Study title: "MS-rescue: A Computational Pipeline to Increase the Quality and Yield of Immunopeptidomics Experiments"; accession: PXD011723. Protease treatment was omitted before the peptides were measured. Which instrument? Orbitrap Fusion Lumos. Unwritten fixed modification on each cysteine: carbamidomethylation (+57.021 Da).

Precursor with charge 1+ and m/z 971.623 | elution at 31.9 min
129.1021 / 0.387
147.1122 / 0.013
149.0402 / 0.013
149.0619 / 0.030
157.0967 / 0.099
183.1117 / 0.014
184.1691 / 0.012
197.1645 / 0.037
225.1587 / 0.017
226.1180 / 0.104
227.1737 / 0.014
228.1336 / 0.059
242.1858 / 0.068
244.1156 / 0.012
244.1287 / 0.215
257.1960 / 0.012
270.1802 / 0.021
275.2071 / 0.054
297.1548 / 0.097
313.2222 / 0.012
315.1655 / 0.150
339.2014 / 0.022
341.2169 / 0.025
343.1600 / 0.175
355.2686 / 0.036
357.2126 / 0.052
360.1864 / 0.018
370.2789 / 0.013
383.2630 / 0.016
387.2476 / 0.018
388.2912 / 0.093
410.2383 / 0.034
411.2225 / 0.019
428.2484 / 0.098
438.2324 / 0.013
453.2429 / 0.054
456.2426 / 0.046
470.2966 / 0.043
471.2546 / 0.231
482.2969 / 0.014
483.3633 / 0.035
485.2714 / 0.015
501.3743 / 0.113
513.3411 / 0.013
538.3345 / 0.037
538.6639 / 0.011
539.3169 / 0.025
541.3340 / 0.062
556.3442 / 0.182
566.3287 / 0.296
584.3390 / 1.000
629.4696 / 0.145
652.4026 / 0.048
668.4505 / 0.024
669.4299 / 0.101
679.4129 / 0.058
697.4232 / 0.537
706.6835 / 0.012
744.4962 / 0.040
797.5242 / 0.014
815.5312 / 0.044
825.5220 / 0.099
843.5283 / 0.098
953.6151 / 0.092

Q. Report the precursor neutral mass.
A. Result 970.616 Da; calc: (m/z − 1.00728) × 1.

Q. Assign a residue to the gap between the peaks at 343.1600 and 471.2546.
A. A gap of 128.0946 fits lysine (K), residue mass 128.0950.

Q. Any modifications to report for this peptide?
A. Modifications to report: none.

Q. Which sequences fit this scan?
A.
  GVADKILKK, 0.99

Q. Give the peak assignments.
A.
m/z 147.1122: y1
m/z 275.2071: y2
m/z 388.2912: y3
m/z 501.3743: y4
m/z 629.4696: y5
m/z 744.4962: y6
m/z 815.5312: y7
m/z 157.0967: b2
m/z 228.1336: b3
m/z 343.1600: b4
m/z 471.2546: b5
m/z 584.3390: b6
m/z 697.4232: b7
m/z 825.5220: b8
m/z 257.1960: y2-H2O
m/z 370.2789: y3-H2O
m/z 483.3633: y4-H2O
m/z 797.5242: y7-H2O
m/z 453.2429: b5-H2O
m/z 566.3287: b6-H2O
m/z 679.4129: b7-H2O
m/z 129.1021: a2
m/z 315.1655: a4
m/z 556.3442: a6
m/z 669.4299: a7
m/z 953.6151: p-H2O
m/z 227.1737: int(IL)
m/z 242.1858: int(KI)
m/z 244.1287: int(DK)
m/z 355.2686: int(KIL)
m/z 357.2126: int(DKI)
m/z 428.2484: int(ADKI)
m/z 470.2966: int(DKIL)

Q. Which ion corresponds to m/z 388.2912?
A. m/z 388.2912 is identified as y3, representing the last 3 residues (LKK), charge 1+.

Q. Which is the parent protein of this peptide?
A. N-myc-interactor (NMI, Q13287), residues 211 to 219.

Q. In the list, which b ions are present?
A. b2, b3, b4, b5, b6, b7 and b8.

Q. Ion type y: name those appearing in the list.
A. y1, y2, y3, y4, y5, y6 and y7.